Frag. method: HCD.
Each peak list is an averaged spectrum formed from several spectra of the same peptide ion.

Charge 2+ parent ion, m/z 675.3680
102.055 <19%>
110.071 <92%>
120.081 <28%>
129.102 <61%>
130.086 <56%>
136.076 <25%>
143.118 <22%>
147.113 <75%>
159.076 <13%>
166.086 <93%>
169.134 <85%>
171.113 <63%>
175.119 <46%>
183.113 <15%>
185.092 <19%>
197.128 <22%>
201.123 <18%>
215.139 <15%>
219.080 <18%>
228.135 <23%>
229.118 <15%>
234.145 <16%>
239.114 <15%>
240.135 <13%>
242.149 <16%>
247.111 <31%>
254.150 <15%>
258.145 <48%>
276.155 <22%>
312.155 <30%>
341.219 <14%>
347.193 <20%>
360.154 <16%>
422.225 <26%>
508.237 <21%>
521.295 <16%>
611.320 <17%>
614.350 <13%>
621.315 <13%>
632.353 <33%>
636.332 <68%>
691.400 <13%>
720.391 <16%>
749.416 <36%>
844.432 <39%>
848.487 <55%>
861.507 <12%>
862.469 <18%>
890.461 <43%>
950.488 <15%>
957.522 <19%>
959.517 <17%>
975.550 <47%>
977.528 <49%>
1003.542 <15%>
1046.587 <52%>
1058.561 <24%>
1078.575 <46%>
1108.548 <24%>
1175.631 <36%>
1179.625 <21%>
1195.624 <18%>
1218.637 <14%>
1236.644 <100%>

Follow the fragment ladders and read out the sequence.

The neutral mass calculated from the precursor m/z 675.3680 and charge 2+ is 1348.721 Da.

The y ladder begins at 19.018 (water plus a proton) and is read from the C-terminus:
y1 147.113: +128.095 = K
y? 636.332: +489.219 = an unassigned stretch
y? 749.416: +113.084 = L/I
y? 848.487: +99.071 = V
y? 977.528: +129.041 = E
y? 1078.575: +101.047 = T
y? 1179.625: +101.050 = T
y? 1236.644: +57.019 = G
End of the y ladder to MH+: 113.08 = L/I

Reading, N- to C-terminus: LGTTEVL{489.219}K (unresolved stretches are given as masses). Each L may be isoleucine.

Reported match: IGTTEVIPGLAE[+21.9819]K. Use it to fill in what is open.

489.219: PGLAE[+21.9819], 489.220 by calculation
Whole peptide: calculated 1348.721 Da, measured 1348.721.

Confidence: confident
Annotation: 102.06 -> imm(E), 129.10 -> y1-H2O+, 130.09 -> y1-NH3+, 143.12 -> a2+, 147.11 -> y1+, 171.11 -> b2+, 242.15 -> GLA internal, 254.15 -> b3-H2O+, 636.33 -> y6+, 749.42 -> y7+, 848.49 -> y8+, 959.52 -> y9-H2O+, 977.53 -> y9+, 1078.58 -> y10+, 1179.63 -> y11+, 1218.64 -> y12-H2O+, 1236.64 -> y12+